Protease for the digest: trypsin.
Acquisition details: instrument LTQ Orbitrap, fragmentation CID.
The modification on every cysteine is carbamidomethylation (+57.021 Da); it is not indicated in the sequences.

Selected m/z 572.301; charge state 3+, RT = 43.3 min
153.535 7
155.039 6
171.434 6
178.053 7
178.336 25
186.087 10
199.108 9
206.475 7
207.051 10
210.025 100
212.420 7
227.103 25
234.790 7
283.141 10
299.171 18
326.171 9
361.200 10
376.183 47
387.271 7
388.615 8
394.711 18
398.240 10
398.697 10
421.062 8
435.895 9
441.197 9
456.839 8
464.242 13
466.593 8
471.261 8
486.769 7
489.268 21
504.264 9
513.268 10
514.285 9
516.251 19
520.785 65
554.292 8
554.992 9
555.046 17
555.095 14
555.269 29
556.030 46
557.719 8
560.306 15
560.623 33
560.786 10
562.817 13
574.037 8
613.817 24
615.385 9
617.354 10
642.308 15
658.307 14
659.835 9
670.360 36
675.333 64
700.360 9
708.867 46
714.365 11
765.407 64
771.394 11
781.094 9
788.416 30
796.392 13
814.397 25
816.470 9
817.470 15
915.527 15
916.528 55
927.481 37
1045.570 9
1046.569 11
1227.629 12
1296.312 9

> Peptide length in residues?
16 residues.

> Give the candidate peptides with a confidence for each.
GQIVDETALIDALDNK
How sure: 99%
Competing matches: nothing close

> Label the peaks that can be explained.
376.183 is y3; 489.268 is y4; 560.306 is y5; 675.333 is y6; 788.416 is y7; 394.711 is y7++; 486.769 is y9++; 708.867 is y13++; 765.407 is y14++; 186.087 is b2; 299.171 is b3; 398.240 is b4; 513.268 is b5; 642.308 is b6; 814.397 is b8; 927.481 is b9; 471.261 is y4-H2O; 658.307 is y6-NH3; 771.394 is y7-NH3; 796.392 is b8-H2O

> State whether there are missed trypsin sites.
Zero missed sites.